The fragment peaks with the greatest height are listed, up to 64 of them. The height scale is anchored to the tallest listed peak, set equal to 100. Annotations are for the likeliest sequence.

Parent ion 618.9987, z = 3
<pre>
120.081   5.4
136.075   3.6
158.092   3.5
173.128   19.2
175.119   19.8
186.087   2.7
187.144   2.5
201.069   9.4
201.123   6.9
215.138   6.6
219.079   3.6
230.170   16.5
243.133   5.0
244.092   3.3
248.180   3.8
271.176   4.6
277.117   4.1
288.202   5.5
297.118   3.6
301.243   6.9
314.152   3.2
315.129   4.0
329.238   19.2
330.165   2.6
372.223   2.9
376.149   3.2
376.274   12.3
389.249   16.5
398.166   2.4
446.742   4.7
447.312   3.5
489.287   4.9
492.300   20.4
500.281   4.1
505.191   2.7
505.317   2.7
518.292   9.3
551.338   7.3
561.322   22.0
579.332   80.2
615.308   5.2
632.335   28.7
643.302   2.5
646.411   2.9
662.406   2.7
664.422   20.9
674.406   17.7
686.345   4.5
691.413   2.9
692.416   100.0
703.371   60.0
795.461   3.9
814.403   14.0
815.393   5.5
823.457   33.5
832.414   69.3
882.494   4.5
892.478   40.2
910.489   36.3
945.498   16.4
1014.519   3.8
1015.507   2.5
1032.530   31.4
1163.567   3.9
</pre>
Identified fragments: y1 (175.12); y2 (288.20); y3 (389.25); y4 (518.29); y5 (632.34); y6 (703.37); y7 (832.41); y8 (945.50); y9 (1032.53); y10 (1163.57); b1 (329.24); b2 (492.30); b3 (579.33); b4 (692.42); b5 (823.46); b6 (910.49); y1-NH3 (158.09); y2-NH3 (271.18); y3-NH3 (372.22); y4-H2O (500.28); y5-NH3 (615.31); y6-NH3 (686.35); y7-H2O (814.40); y7-NH3 (815.39); y9-H2O (1014.52); y9-NH3 (1015.51); b3-H2O (561.32); b4-H2O (674.41); b6-H2O (892.48); a1 (301.24); a3 (551.34); a4 (664.42); a5 (795.46); a6 (882.49); SL-CO internal (173.13); AN internal (186.09); TL-CO internal (187.14); MS-H2O internal (201.07); SL internal (201.12); TL internal (215.14); MS internal (219.08); LE internal (243.13); NE internal (244.09); EAN-H2O internal (297.12); EAN internal (315.13); SLE internal (330.17); Imm-Y (136.08); tag ion (230.17)
Best hit: [TMT6plex]-VYSLMSLEANETLR, 0.99
Chemical formula: C78[13C]4H136N19[15N]O26S; Theoretical neutral mass: 1853.9760 Da; Matched intensity: 93%; Bonds covered: 13 of 13; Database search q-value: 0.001; Neutral mass: 1853.974 Da; Residues whose order the peaks leave open: none

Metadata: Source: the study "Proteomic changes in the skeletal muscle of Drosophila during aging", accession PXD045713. The sample was prepared from Drosophila melanogaster. The proteins were cleaved with trypsin. Instrument used: Orbitrap Fusion. Fragmentation used: HCD.